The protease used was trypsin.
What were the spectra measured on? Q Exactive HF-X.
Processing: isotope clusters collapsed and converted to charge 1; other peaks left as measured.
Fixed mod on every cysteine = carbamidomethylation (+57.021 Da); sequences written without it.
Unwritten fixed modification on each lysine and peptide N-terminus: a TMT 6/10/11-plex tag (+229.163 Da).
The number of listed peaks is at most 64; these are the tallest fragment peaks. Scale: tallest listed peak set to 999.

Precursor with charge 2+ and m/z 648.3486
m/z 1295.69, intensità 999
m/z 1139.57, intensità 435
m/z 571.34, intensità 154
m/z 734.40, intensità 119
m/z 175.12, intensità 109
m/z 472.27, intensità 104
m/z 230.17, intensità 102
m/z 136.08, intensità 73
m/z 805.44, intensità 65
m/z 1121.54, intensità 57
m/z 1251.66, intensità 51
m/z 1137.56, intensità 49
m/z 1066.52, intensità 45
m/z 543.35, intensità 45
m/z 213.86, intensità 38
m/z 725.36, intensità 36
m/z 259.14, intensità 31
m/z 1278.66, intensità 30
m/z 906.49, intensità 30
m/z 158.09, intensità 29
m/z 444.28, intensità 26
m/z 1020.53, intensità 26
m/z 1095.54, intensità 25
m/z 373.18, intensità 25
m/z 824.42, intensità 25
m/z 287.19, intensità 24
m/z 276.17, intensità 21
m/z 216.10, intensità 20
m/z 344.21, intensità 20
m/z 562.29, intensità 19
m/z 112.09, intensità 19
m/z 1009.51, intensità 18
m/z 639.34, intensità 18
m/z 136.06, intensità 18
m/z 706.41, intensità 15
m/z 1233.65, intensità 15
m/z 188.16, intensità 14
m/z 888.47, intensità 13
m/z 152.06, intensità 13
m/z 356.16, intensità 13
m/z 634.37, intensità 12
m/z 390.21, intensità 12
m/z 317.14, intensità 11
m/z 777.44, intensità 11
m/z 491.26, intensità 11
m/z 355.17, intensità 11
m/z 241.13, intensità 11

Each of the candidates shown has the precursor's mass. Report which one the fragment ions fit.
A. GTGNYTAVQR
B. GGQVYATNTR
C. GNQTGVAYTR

The answer is B. Ion types: b and y; matched: 3 for A, 16 for B and 5 for C.

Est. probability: 99%
Labelled peaks: 175.12 = y1 | 276.17 = y2 | 390.21 = y3 | 491.26 = y4 | 562.29 = y5 | 725.36 = y6 | 824.42 = y7 | 1009.51 = y9 | 287.19 = b1 | 344.21 = b2 | 472.27 = b3 | 571.34 = b4 | 734.40 = b5 | 805.44 = b6 | 906.49 = b7 | 1020.53 = b8 | 158.09 = y1-NH3 | 259.14 = y2-NH3 | 373.18 = y3-NH3 | 888.47 = b7-H2O | 444.28 = a3 | 543.35 = a4 | 706.41 = a5 | 777.44 = a6 | 639.34 = precursor-H2O^2+ | 1295.69 = precursor | 317.14 = internal TNT | 112.09 = imm(R-NH3) | 136.08 = imm(Y) | 230.17 = intact tag